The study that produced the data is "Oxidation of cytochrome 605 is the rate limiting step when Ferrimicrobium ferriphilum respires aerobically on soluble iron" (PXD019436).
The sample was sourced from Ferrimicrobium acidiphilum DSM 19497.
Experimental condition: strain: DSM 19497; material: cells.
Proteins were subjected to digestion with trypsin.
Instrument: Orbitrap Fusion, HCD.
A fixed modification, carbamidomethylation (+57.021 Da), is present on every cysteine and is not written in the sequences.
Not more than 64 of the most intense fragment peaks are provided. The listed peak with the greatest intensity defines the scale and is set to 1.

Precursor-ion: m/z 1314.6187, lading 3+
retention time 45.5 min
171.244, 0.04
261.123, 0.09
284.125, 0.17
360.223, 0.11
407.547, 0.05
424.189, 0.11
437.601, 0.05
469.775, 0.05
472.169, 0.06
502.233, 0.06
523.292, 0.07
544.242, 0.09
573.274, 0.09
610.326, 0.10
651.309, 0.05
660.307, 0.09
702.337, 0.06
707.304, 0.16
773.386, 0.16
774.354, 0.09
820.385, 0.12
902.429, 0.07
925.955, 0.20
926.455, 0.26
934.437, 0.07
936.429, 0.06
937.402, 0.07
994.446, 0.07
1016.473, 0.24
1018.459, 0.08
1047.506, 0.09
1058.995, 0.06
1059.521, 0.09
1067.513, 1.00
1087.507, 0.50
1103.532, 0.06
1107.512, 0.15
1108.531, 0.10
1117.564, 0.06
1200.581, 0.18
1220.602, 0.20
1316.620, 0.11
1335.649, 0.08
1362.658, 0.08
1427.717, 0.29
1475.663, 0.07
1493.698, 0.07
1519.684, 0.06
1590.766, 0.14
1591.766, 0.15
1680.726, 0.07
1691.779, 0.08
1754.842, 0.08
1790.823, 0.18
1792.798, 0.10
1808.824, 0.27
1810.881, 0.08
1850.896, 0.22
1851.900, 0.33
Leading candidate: AIMDAASGGYGLIDGTDTVPADPYYLNLANEYSYNVK
Confidence: 0.99
Elemental formula: C176H261N41O60S
Theoretical neutral mass: 3940.8353 Da
Share of listed intensity explained: 80%
Bonds covered: 22 of 36
Source protein: Heme-binding protein A (hbpA, A0A0D8FTQ9)
Residues: 310-346
Species: Ferrimicrobium acidiphilum
Measured neutral mass: 3940.834 Da
Residues the ladder does not order: A1-A5, G15-T16, D17-V19, P20-D22, P23-Y24, L26-N27, N35-K37
Assigned peaks:
261.123 PY internal
284.125 PAD internal
360.223 y3+
424.189 PYY internal
502.233 b5+
523.292 y4+
544.242 PADPY internal
573.274 b6+
610.326 y5+
660.307 b7+
707.304 PADPYY internal
773.386 y6+
774.354 b9+
902.429 y7+
925.955 y15++
926.455 y15++ isotope
937.402 b10+
994.446 b11+
1016.473 y8+
1058.995 y18-NH3++
1067.513 y18++
1087.507 y9+
1107.512 b12+
1108.531 y19-NH3++
1200.581 y10+
1220.602 b13+
1335.649 b14+
1427.717 y12+
1475.663 b16-H2O+
1493.698 b16+
1590.766 y13+
1591.766 y13+ isotope
1691.779 b18-H2O+
1790.823 b19-H2O+
1808.824 b19+
1850.896 y15+
1851.900 y15+ isotope